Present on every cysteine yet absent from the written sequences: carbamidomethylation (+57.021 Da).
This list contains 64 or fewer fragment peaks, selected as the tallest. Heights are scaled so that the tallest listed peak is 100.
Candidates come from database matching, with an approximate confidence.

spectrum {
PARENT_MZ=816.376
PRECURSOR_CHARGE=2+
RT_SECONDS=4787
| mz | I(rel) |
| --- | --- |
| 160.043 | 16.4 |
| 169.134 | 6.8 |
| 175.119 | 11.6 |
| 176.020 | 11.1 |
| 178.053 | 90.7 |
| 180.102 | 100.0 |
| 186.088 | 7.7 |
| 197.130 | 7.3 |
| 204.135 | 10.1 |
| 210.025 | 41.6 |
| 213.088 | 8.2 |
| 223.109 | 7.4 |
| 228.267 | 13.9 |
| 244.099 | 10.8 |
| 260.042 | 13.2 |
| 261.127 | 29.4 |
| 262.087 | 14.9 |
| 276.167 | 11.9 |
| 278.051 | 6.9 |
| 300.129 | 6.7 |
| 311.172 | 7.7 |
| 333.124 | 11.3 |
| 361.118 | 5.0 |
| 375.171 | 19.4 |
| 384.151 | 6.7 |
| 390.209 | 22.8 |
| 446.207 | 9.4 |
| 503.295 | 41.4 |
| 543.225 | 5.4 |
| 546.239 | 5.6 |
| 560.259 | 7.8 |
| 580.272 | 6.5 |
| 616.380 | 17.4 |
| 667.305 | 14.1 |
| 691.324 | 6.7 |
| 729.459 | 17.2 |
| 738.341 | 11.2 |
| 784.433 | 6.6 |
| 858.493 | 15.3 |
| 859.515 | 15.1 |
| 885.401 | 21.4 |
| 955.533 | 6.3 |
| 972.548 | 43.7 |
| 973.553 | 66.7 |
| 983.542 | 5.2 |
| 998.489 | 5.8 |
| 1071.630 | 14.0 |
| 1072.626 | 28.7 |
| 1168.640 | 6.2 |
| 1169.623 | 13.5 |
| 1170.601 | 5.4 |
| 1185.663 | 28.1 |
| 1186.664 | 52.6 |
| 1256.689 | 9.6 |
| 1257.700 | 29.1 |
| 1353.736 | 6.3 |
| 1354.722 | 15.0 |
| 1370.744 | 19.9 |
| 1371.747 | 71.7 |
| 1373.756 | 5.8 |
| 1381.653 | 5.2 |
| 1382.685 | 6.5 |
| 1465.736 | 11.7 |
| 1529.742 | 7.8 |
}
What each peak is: y2 +GK = 204.135; y6 = 580.272; y7 +S = 667.305; y8 +A = 738.341; y9 +F = 885.401; y10 +L = 998.489; y14 = 1381.653; y14^2 = 691.324; a2 = 223.109
Peptide call: YSPDGNLFASGGFDGK [probable, 90%]
Formula: C73H102N18O25 | Share of listed intensity explained: 8% | Precursor neutral mass: 1630.737 Da | Order taken from the database: Y1-S2, P3-N6, G11-D14, G15-K16

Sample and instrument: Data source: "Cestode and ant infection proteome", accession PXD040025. Sample organism: Temnothorax nylanderi. The study asks how the cestode Anomotaenia brevis changes its ant intermediate host Temnothorax nylanderi, which lives longer and changes behaviour and colour when infected. Haemolymph proteomes of infected ants and uninfected ants were compared to find parasite-secreted proteins and shifts in host proteins. Digest: trypsin. The instrument was Q Exactive HF, and the fragmentation method was HCD.